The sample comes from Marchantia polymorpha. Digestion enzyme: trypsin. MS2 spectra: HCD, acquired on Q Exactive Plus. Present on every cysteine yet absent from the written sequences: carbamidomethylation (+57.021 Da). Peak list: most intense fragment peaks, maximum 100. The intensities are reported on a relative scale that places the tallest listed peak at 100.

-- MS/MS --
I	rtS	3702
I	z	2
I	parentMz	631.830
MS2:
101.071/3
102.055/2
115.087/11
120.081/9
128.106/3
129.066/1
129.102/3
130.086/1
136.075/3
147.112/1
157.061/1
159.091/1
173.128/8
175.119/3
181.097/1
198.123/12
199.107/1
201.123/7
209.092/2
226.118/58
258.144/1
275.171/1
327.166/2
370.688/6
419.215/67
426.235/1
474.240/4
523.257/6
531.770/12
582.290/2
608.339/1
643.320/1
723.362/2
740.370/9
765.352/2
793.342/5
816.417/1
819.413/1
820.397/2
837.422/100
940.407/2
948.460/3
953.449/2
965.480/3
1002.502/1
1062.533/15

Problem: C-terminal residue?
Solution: Arginine (R).

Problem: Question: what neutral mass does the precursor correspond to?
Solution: 1261.645 Da, calculated as (m/z − 1.00728) × 2.

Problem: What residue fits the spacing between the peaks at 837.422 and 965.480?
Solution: A residue mass of 128.059, that of glutamine (Q), matches the observed gap of 128.058.

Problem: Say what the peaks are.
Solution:
ion	m/z
imm(Q)	101.07
imm(F)	120.08
imm(Y)	136.08
a2	173.13
y1	175.12
int. TP-H2O	181.10
int. PQ-CO	198.12
int. TP	199.11
b2	201.12
int. PQ	226.12
int. TPQ	327.17
y6(2+)	370.69
y7(2+)	419.22
b4	426.24
y8-H2O(2+)	474.24
y9-NH3(2+)	523.26
y9(2+)	531.77
y10(2+)	582.29
y5	643.32
y6	740.37
y7-H2O	819.41
y7-NH3	820.40
y7	837.42
y8-NH3	948.46
y8	965.48
y9	1062.53

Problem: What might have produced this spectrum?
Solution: {"VTPQPPYSAFR": 0.99}

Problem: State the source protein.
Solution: Purple acid phosphatase (Mp_7g10860, A0AAF6BY87), residues 397 to 407.

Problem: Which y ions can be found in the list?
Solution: y1, y5, y6, y7, y8, y9 and y10.